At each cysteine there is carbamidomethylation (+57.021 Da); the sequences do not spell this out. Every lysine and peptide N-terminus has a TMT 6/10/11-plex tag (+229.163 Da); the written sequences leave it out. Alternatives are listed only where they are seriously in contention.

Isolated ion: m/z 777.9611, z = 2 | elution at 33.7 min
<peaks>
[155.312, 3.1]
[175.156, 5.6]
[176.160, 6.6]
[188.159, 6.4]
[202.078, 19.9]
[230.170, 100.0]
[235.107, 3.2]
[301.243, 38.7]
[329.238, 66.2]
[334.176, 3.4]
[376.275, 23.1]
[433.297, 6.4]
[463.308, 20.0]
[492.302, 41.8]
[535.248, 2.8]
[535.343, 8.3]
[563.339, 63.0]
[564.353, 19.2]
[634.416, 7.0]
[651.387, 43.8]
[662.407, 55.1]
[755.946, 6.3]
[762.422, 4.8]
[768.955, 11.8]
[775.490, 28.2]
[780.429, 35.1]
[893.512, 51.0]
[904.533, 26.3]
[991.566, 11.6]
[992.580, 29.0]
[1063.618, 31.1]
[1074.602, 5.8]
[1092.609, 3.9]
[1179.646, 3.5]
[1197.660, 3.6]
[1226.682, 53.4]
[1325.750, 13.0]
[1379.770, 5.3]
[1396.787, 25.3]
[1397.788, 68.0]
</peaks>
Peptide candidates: {"VYAVLESTSK": "99%"}
PTMs: only the fixed ones | Monoisotopic mass: 1553.9071 Da | Share of listed intensity explained: 82% | Bond coverage: 9 of 9 | Source protein: histidine kinase (EU348_17770, A0A411DRG4) | Position in protein: 43-52 | Precursor neutral mass: 1553.908 Da | Order not shown by the fragments: none
Identified fragments: 376.275 y1+, 463.308 y2+, 564.353 y3+, 651.387 y4+, 780.429 y5+, 893.512 y6+, 992.580 y7+, 1063.618 y8+, 1226.682 y9+, 329.238 b1+, 492.302 b2+, 563.339 b3+, 662.407 b4+, 775.490 b5+, 904.533 b6+, 991.566 b7+, 1092.609 b8+, 1179.646 b9+, 762.422 y5-H2O+, 1074.602 b8-H2O+, 301.243 a1+, 535.343 a3+, 634.416 a4+, 768.955 p-H2O++, 235.107 internal YA, 334.176 internal YAV, 230.170 cleaved tag

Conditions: Material from Chryseobacterium sp. P567 was analysed. Experimental condition: strain: WX1; material: cells; time: 24 h; medium: doxycycline degradation medium. Proteins were subjected to digestion with trypsin. Peptides were fragmented with HCD and the spectra were recorded on Orbitrap Exploris 480.